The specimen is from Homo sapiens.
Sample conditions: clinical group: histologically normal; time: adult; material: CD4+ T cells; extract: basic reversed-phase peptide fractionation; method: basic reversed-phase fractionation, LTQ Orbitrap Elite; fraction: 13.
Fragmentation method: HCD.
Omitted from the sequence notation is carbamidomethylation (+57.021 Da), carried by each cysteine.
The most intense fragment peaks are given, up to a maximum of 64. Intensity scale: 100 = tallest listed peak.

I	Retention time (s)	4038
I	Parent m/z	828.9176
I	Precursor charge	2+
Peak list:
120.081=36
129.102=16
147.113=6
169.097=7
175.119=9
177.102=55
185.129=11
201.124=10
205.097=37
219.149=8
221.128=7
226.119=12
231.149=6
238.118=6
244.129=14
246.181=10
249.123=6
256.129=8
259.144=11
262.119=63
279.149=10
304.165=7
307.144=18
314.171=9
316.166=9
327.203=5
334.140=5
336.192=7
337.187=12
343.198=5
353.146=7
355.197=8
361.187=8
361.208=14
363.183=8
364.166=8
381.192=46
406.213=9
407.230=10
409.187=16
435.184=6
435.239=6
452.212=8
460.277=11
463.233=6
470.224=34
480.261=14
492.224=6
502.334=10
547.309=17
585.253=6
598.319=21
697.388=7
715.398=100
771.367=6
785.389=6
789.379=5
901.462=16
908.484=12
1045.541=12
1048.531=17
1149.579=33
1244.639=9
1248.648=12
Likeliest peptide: GFGFVTFADPASVDKV
Assignment confidence: firm
Other candidates: nothing close
Modified residues: none | Formula: C78H113N17O23 | Calculated mass: 1655.8195 Da | Error: +0.7 ppm | Matched intensity: 67% | Cleavages seen: 11 of 15 | From protein: RNA-binding protein Musashi homolog 2 (MSI2, Q96DH6) | Residues: 63-78 | Measured neutral mass: 1655.821 Da
Fragment ions: 120.081 = immonium F | 169.097 = internal PA | 177.102 = a2 | 201.124 = internal VT | 205.097 = b2 | 221.128 = internal TF-CO | 238.118 = internal PAS-H2O | 244.129 = internal DK | 246.181 = y2 | 249.123 = internal TF | 256.129 = internal PAS | 262.119 = b3 | 304.165 = internal GFV | 334.140 = internal FAD | 343.198 = y3-H2O | 355.197 = internal PASV | 361.208 = y3 | 381.192 = a4 | 409.187 = b4 | 460.277 = y4 | 470.224 = internal PASVD | 547.309 = y5 | 598.319 = internal PASVDK | 697.388 = y7-H2O | 715.398 = y7 | 901.462 = y9 | 1048.531 = y10 | 1149.579 = y11 | 1248.648 = y12